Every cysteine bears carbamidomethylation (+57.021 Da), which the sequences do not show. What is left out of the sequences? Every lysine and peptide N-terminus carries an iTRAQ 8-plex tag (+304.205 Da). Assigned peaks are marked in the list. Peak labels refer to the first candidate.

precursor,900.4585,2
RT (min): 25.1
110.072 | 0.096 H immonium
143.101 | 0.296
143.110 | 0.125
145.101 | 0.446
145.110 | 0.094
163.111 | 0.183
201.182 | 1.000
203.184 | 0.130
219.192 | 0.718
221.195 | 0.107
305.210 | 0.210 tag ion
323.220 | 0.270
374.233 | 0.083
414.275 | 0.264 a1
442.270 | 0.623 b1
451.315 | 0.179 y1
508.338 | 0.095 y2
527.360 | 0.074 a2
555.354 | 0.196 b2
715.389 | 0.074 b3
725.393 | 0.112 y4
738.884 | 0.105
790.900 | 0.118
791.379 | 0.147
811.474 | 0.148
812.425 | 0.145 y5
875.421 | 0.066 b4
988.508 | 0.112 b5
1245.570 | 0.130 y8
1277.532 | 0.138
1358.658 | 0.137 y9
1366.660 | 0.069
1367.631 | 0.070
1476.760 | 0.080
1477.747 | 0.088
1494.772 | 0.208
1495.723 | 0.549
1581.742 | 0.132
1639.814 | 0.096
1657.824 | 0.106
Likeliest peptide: HLCCLSGCGK 99%
Elemental formula: C60[13C]14H126N22[15N]2O21S3 | Calculated mass: 1798.9102 Da | Mass error: -4.3 ppm | Protein's organism: Penaeus vannamei | Order not fixed by the main ion series: G7-C8

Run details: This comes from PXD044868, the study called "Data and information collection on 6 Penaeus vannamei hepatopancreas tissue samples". Taxonomy: Penaeus vannamei. The protein sample was treated with trypsin for digestion. Measurements were performed with Q Exactive HF as the instrument.